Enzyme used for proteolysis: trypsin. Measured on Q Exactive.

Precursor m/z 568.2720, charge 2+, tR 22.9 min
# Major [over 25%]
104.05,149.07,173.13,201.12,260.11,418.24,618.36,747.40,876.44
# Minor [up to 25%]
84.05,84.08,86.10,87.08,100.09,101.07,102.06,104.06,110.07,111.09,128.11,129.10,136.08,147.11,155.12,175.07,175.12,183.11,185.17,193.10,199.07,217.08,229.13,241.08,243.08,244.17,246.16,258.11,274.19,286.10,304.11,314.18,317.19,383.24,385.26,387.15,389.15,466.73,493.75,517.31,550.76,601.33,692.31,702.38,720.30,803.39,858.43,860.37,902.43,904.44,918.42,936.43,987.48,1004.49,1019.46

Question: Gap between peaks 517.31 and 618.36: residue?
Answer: gap=101.05; residue=threonine (T); residue mass=101.05

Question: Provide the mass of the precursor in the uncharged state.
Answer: First m/z − 1.00728, then × 2: 1134.529 Da.

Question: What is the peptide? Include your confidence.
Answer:
#1 MQEETVTAAR, almost certain

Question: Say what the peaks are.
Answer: 84.05 imm. E-H2O; 101.07 imm. Q; 102.06 imm. E; 104.05 imm. M; 173.13 internal TV-CO; 175.12 y(1); 183.11 internal TV-H2O; 201.12 internal TV; 229.13 y(2)-NH3; 243.08 b(2)-NH3; 246.16 y(2); 258.11 internal QE; 260.11 b(2); 317.19 y(3); 387.15 internal QEE; 389.15 b(3); 418.24 y(4); 493.75 y(9)-H2O++; 517.31 y(5); 601.33 y(6)-NH3; 618.36 y(6); 747.40 y(7); 858.43 y(8)-H2O; 876.44 y(8); 987.48 y(9)-NH3; 1004.49 y(9)

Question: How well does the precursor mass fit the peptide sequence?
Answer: That is an error of -3.9 ppm, since the calculated m/z is 568.2742.

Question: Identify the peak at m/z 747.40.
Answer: The identity of the m/z 747.40 peak is y(7): the last 7 residues (ETVTAAR), charge 1+.

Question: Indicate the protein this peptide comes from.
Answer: LptF/LptG family permease (F7D13_14415, A0ABX6ELA0, Methylocystis rosea), residues 182 to 191 (other genes whose proteins hold it: 1).

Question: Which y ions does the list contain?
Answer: y1, y2, y3, y4, y5, y6, y7, y8 and y9.